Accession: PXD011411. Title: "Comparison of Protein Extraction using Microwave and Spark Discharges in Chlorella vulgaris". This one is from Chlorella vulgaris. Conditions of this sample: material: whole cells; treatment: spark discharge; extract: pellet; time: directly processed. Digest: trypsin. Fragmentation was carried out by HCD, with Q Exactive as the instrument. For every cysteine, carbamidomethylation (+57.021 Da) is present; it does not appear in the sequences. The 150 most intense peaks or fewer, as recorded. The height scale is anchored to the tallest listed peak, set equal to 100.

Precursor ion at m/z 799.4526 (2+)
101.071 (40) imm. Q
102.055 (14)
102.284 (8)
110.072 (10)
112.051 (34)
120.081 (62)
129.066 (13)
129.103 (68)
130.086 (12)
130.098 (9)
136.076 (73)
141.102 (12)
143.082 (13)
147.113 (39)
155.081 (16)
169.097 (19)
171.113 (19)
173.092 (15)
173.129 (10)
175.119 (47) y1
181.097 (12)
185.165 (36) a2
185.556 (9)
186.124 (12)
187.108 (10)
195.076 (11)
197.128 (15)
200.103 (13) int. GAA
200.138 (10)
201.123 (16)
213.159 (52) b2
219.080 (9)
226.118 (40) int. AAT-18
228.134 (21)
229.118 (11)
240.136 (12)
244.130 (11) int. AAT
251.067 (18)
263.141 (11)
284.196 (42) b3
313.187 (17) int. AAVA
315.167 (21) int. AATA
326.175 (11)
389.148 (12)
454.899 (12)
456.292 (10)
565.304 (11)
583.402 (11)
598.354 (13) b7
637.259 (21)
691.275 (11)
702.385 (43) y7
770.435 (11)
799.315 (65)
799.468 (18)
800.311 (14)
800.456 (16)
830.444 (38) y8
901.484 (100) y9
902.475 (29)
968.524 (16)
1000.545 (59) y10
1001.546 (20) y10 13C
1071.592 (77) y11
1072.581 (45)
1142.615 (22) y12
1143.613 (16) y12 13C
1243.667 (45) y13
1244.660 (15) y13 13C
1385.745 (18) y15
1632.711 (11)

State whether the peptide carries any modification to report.
None.

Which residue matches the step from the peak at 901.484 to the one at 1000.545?
The peaks are 99.061 apart, matching valine (V) with residue mass 99.068.

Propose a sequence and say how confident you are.
1. IVAATAAVAQGAANTLR, probability 99%